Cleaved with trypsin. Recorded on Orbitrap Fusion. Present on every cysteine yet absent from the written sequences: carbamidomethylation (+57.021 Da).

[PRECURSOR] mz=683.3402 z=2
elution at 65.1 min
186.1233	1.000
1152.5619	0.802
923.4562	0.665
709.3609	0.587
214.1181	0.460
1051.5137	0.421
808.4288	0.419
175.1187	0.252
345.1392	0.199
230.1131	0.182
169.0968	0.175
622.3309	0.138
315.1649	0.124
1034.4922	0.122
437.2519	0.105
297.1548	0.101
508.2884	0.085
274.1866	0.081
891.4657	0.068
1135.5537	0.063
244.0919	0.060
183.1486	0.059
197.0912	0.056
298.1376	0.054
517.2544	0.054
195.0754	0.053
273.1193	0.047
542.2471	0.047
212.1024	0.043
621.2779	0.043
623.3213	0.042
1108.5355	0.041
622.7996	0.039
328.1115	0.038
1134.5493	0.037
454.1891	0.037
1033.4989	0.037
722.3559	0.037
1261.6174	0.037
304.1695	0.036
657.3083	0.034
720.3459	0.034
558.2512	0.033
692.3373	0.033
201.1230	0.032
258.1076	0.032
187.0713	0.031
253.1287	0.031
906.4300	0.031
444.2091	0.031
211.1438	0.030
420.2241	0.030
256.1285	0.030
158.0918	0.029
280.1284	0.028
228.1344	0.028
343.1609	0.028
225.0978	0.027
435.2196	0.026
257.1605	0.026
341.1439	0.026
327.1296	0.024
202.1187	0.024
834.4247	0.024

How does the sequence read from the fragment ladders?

Precursor m/z = 683.3402, charge = 2+, neutral mass = 1364.666 Da.

y ladder as read from the C-terminus, with water plus a proton (19.018) as the base:
y1 175.1187: +156.1009 = R
y2 274.1866: +99.0679 = V
y3 437.2519: +163.0653 = Y
y4 508.2884: +71.0365 = A
y5 622.3309: +114.0425 = N
y6 709.3609: +87.0300 = S
y7 808.4288: +99.0679 = V
y8 923.4562: +115.0274 = D
y9 1051.5137: +128.0575 = Q
y10 1152.5619: +101.0482 = T
What is left from the last y ion to MH+: 213.11 = a gap that fits G + R, or N + V (order open)

With a proton (1.007) as the starting point, the b ladder from the N-terminus reads:
b2 214.1181: +213.1108 = a gap that fits G + R, or N + V (order open)
b3 315.1649: +101.0468 = T
b5 558.2512: +243.0863 = a gap that fits D + Q, or E + N, or G + W (order open)

Combined: [213.1108]TQDVSNAYVR. These steps give only the mass of each gap.

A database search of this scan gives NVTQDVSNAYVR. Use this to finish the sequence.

213.1108 Da is NV, whose residues add up to 213.111.
The peptide's calculated mass is 1364.668 Da.

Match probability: 99%
Annotation:
| m/z | ion |
|---|---|
| 158.0918 | y1-NH3 |
| 175.1187 | y1 |
| 186.1233 | a2 |
| 197.0912 | b2-NH3 |
| 201.1230 | internal VT |
| 202.1187 | internal TQ-CO |
| 212.1024 | internal TQ-H2O |
| 214.1181 | b2 |
| 230.1131 | internal TQ |
| 244.0919 | internal QD |
| 257.1605 | y2-NH3 |
| 273.1193 | internal SNA |
| 274.1866 | y2 |
| 297.1548 | b3-H2O |
| 298.1376 | b3-NH3 |
| 315.1649 | b3 |
| 327.1296 | internal TQD-H2O |
| 343.1609 | internal QDV |
| 345.1392 | internal TQD |
| 420.2241 | y3-NH3 |
| 437.2519 | y3 |
| 444.2091 | internal VTQD |
| 508.2884 | y4 |
| 517.2544 | y9-H2O 2+ |
| 558.2512 | b5 |
| 622.3309 | y5 |
| 692.3373 | y6-NH3 |
| 709.3609 | y6 |
| 808.4288 | y7 |
| 906.4300 | y8-NH3 |
| 923.4562 | y8 |
| 1033.4989 | y9-H2O |
| 1034.4922 | y9-NH3 |
| 1051.5137 | y9 |
| 1134.5493 | y10-H2O |
| 1152.5619 | y10 |